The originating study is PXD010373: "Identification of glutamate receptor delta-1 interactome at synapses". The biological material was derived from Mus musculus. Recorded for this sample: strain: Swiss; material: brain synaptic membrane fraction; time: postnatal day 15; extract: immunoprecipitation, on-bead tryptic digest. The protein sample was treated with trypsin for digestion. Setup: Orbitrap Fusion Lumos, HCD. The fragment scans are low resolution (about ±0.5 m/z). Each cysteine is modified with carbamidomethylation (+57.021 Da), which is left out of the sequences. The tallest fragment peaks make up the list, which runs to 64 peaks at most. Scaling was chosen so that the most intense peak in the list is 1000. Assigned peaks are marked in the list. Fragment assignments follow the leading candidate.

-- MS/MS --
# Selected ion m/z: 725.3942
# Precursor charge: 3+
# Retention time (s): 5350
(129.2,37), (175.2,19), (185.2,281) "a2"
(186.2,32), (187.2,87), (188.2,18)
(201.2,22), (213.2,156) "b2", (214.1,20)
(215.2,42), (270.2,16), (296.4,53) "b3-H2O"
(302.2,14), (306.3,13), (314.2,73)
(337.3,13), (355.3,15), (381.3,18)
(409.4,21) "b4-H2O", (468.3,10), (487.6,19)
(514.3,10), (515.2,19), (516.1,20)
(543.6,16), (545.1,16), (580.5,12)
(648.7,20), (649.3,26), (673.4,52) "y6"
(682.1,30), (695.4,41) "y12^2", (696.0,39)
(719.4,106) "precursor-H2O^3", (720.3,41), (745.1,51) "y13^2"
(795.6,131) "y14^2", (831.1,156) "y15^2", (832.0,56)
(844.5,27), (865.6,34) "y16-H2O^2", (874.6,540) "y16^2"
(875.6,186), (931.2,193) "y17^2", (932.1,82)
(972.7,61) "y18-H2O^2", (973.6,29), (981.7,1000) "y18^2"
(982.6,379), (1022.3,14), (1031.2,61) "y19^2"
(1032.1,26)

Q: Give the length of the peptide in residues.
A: The peptide is 20 residues long.

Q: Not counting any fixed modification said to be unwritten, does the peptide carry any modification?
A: No, nothing to report.

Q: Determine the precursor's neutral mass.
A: Mass (neutral) 2173.161 Da, computed as (m/z − 1.00728) × 3.

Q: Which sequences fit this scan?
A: LVTLSATVTELEEDLGTARR
Probability: 0.99

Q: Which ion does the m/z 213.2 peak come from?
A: The ion at m/z 213.2 is b2, corresponding to the first 2 residues (LV), charge 1+.

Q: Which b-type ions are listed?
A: b2.

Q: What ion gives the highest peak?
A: The ion y18^2 accounts for m/z 981.7: the last 18 residues (TLSATVTELEEDLGTARR), charge 2+.